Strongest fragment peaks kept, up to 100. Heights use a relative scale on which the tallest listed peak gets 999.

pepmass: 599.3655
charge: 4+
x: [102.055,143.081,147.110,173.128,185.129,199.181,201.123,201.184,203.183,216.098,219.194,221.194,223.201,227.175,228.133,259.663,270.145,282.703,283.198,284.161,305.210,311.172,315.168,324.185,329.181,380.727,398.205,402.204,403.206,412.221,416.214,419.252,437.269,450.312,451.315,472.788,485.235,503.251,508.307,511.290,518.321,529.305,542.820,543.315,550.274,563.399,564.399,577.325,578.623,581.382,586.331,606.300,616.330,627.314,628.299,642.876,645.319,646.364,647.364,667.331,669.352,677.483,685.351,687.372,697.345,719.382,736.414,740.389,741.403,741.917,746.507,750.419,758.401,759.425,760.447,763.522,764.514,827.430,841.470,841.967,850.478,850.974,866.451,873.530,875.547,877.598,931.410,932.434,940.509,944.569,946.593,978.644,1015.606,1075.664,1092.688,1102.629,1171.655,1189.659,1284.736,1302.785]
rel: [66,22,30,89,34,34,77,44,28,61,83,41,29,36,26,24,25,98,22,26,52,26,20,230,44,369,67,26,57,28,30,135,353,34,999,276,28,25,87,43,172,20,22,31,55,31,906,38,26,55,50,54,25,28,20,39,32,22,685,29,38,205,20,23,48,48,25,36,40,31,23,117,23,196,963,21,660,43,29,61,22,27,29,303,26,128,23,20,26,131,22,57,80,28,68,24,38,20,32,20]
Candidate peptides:
1) [iTRAQ8plex]-NVELLAASSLNTLSILK[iTRAQ8plex] (firm)
Modifications: an iTRAQ 8-plex tag on the N-terminus and an iTRAQ 8-plex tag on K17
Formula: C93[13C]14H188N26[15N]2O32
Theoretical neutral mass: 2393.4355 Da
Precursor mass error: -1.1 ppm
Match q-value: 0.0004
Protein's organism: Phaeodactylum tricornutum
Ions assigned: 102.055 -> Imm-E, 143.081 -> int(AA), 173.128 -> int(SL-CO), 185.129 -> int(LA), 199.181 -> int(LL-CO), 201.123 -> int(SL), 216.098 -> int(NT), 227.175 -> int(LL), 228.133 -> int(LN), 282.703 -> y2^2+, 305.210 -> whole tag, 311.172 -> int(LNT-H2O), 329.181 -> int(LNT), 416.214 -> int(SLNT), 419.252 -> b1, 451.315 -> y1, 518.321 -> b2, 564.399 -> y2, 647.364 -> b3, 677.483 -> y3, 746.507 -> y4-H2O, 760.447 -> b4, 764.514 -> y4, 873.530 -> b5, 877.598 -> y5, 944.569 -> b6, 978.644 -> y6, 1015.606 -> b7, 1075.664 -> y7-NH3, 1092.688 -> y7, 1102.629 -> b8, 1171.655 -> b9-H2O, 1189.659 -> b9, 1284.736 -> b10-H2O

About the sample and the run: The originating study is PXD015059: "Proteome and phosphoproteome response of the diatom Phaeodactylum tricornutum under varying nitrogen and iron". In terms of species, the sample is from Phaeodactylum tricornutum. Conditions of this sample: material: cells. Enzyme: trypsin. Measured on LTQ Orbitrap Velos.